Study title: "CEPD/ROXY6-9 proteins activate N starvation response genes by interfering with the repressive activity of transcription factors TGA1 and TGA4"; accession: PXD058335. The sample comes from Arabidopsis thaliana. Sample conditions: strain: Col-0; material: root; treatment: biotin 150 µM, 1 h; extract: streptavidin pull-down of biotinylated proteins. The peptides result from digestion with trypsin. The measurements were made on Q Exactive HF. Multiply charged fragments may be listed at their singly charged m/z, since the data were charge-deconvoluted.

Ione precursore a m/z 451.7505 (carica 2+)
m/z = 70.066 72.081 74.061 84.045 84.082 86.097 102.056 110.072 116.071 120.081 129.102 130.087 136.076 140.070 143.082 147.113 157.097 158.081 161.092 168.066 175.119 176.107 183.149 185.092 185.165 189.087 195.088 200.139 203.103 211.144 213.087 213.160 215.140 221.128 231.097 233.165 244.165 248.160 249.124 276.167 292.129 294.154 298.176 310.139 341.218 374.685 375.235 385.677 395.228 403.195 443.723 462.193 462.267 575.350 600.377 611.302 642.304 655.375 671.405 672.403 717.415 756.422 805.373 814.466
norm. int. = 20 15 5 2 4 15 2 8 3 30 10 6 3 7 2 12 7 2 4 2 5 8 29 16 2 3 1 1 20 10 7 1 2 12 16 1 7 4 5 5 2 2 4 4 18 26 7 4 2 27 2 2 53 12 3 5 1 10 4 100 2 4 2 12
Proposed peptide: ETPISVTR (very strong)
Modified residues: none; Molecular formula: C38H67N11O14; Precursor error: -0.5 ppm; Matched intensity: 55%; Bonds covered: 6 of 7; Order not shown by the fragments: E1-T2
Peak annotations: 175.119 [y1] | 276.167 [y2] | 375.235 [y3] | 462.267 [y4] | 575.350 [y5] | 672.403 [y6] | 231.097 [b2] | 655.375 [y6-NH3] | 756.422 [y7-NH3] | 213.087 [b2-H2O] | 310.139 [b3-H2O] | 102.056 [a1] | 203.103 [a2] | 183.149 [internal PI-CO] | 211.144 [internal PI] | 298.176 [internal PIS] | 70.066 [Imm-P] | 72.081 [Imm-V] | 74.061 [Imm-T] | 84.045 [Imm-E-H2O] | 86.097 [Imm-L/I]